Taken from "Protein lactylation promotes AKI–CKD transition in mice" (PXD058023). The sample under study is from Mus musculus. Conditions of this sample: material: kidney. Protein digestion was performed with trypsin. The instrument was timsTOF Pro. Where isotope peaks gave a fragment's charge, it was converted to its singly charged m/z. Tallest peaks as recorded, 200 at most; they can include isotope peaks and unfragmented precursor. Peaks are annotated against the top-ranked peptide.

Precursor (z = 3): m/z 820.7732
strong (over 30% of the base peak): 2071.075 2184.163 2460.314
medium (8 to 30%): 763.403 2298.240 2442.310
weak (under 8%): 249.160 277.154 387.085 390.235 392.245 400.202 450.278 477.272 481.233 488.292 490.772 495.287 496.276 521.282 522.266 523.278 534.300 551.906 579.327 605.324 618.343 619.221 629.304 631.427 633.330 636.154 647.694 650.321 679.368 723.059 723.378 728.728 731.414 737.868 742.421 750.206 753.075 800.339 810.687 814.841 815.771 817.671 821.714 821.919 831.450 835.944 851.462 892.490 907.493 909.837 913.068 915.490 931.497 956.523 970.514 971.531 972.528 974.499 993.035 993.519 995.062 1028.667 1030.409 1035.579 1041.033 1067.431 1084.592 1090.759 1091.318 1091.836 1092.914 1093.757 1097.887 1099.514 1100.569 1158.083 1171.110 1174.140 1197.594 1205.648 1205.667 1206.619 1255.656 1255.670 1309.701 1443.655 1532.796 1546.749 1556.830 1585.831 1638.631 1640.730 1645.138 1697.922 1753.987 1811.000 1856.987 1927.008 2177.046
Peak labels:
521.282 y4
650.321 y5 +E
763.403 y6 +L
495.287 y8^2 +LL
1205.648 y10 +TD
1927.008 y16
2071.075 y18 +SG
2184.163 y19 +L
728.728 y19^3
277.154 b2 +YL
390.235 b3 +L
477.272 b4 +S
534.300 b5 +G
605.324 b6 +A
1255.670 b11
1697.922 b15
1811.000 b16 +L
970.514 b17^2 +E
1100.569 b19^2 +PY
972.528 y8-NH3
249.160 a2
2460.314 precursor
Top hit: YLLSGAGEHLK[+86.0368]TDLLLEPYNK
Confidence: 0.40